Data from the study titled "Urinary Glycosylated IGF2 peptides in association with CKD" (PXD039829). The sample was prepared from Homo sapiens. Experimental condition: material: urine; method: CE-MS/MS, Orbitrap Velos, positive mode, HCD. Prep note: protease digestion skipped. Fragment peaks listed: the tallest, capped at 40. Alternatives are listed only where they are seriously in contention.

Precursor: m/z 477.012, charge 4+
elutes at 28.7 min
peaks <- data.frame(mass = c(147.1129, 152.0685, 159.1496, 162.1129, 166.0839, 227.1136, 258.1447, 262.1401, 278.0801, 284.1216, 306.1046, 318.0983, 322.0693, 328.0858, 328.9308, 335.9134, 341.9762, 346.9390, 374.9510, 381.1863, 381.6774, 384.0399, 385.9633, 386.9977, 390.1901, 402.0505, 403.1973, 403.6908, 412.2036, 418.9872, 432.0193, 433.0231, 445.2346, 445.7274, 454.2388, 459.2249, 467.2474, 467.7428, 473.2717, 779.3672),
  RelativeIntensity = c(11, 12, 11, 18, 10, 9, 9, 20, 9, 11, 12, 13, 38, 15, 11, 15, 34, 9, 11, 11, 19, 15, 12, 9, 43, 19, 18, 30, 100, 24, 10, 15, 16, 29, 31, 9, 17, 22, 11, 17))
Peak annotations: y_1 147.1129 | y_4 473.2717 | y_2-NH3 258.1447 | b_8-H2O++ 459.2249
Potential peptides:
1. NTKSPLFM[Oxidation]GKVVNPTQK 60%